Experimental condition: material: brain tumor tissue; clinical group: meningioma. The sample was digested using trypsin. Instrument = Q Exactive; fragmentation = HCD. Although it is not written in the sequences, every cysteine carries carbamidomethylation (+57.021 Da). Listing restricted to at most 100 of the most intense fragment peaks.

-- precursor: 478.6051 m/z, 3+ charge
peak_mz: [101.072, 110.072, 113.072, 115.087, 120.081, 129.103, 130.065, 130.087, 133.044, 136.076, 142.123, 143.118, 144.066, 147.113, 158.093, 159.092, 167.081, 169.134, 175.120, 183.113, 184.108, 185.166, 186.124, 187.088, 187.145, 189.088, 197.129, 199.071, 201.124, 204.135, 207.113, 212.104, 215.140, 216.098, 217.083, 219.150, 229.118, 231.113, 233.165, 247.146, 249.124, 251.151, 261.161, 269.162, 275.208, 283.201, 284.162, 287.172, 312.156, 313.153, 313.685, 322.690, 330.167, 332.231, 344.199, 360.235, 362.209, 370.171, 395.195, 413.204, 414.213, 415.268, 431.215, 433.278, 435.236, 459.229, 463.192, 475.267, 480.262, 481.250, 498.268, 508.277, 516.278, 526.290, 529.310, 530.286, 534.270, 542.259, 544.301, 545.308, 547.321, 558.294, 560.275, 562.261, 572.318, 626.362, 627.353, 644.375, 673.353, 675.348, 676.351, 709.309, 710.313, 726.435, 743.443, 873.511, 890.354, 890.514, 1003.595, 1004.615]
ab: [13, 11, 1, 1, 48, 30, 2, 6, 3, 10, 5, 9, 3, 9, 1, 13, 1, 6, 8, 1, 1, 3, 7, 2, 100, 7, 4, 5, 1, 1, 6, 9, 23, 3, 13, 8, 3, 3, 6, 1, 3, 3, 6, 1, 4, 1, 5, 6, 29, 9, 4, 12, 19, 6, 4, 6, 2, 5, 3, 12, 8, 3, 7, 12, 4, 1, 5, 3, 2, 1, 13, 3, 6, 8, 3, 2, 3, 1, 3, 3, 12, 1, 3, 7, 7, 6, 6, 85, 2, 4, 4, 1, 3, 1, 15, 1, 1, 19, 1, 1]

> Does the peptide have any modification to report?
No, none.

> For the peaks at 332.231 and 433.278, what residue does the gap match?
Taking the difference yields 101.047, in agreement with threonine (T), residue mass 101.048.

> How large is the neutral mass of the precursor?
With 1.00728 as the proton mass, (m/z − 1.00728) × 3 = 1432.793 Da.

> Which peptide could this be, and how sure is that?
{"TLDTIFVPNTGKK": "secure"}

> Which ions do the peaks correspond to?
imm(F) at 120.081, y1-H2O+ at 129.103, y1-NH3+ at 130.087, y1+ at 147.113, PN-CO internal at 184.108, GK internal at 186.124, a2+ at 187.145, DT-CO internal at 189.088, b2-H2O+ at 197.129, DT-H2O internal at 199.071, LD-CO internal at 201.124, PN internal at 212.104, b2+ at 215.140, NT internal at 216.098, DT internal at 217.083, FV-CO internal at 219.150, LD internal at 229.118, IF-CO internal at 233.165, FV internal at 247.146, IF internal at 261.161, TGK-H2O internal at 269.162, y2+ at 275.208, TGK internal at 287.172, b3-H2O+ at 312.156, PNT internal at 313.153, y6-H2O++ at 313.685, y6++ at 322.690, b3+ at 330.167, y3+ at 332.231, FVP internal at 344.199, TIF internal at 362.209, PNTG internal at 370.171, b4-H2O+ at 413.204, y4-H2O+ at 415.268, b4+ at 431.215, y4+ at 433.278, PNTGK internal at 498.268, b5-H2O+ at 526.290, y5-H2O+ at 529.310, b5+ at 544.301, y5+ at 547.321, y6-H2O+ at 626.362, y6-NH3+ at 627.353, y6+ at 644.375, b6-H2O+ at 673.353, y7+ at 743.443, y8+ at 890.514, y9+ at 1003.595

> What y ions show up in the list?
y1, y2, y3, y4, y5, y6, y7, y8 and y9.